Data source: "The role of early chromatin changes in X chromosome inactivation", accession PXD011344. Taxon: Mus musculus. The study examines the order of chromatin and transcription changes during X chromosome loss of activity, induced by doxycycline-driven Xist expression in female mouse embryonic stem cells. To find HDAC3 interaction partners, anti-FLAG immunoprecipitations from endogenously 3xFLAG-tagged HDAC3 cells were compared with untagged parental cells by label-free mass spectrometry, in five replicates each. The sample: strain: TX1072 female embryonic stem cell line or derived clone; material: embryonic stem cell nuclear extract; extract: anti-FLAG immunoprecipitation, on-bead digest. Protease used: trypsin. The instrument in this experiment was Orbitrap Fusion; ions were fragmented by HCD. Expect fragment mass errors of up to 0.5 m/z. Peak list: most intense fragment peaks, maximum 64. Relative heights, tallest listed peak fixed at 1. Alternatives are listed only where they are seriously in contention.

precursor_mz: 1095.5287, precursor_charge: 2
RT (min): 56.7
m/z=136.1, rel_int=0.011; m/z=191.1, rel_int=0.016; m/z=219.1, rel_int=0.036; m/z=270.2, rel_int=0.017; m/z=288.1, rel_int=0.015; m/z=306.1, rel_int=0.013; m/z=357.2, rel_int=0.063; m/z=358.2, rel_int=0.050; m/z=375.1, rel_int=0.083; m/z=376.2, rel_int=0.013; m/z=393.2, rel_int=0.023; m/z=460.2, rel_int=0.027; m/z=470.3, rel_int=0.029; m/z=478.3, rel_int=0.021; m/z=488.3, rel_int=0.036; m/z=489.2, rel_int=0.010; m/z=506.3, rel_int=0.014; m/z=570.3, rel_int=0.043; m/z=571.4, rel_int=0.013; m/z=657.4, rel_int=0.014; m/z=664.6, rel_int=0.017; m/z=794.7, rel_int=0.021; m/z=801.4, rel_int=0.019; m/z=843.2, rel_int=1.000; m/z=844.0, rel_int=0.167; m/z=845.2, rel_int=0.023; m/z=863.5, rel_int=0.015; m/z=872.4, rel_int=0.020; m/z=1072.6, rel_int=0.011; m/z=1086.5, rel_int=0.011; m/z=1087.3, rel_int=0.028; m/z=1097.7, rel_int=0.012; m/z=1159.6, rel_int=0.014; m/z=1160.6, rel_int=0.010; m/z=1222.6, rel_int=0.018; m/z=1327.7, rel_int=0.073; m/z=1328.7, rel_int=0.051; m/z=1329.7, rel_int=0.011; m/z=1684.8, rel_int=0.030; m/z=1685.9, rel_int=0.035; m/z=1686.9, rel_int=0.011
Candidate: SMSSIPPYPASSLAGSSPPGSGR
Match confidence: very strong, 99%
Mods: none | Chemical formula: C93H148N26O33S | Error: +0.3 ppm | Cleavages seen: 10 of 22 | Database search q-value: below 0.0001 | From protein: Liprin-alpha 1 (Ppfia1, B8QI33) | Position in protein: 701-723 | Protein's organism: Mus musculus
Peak identities: 136.1 [Y immonium], 191.1 [a2+], 219.1 [b2+], 288.1 [b3-H2O+], 306.1 [b3+], 375.1 [b4-H2O+], 393.2 [b4+], 478.3 [a5+], 488.3 [b5-H2O+], 506.3 [b5+], 570.3 [y6+], 571.4 [y6+ M+1], 657.4 [y7+], 794.7 [y17++], 801.4 [y9+], 843.2 [y18++], 872.4 [y10+], 1087.3 [precursor-NH3++], 1327.7 [y15+], 1328.7 [y15+ M+1], 1684.8 [y18+], 1685.9 [y18+ M+1]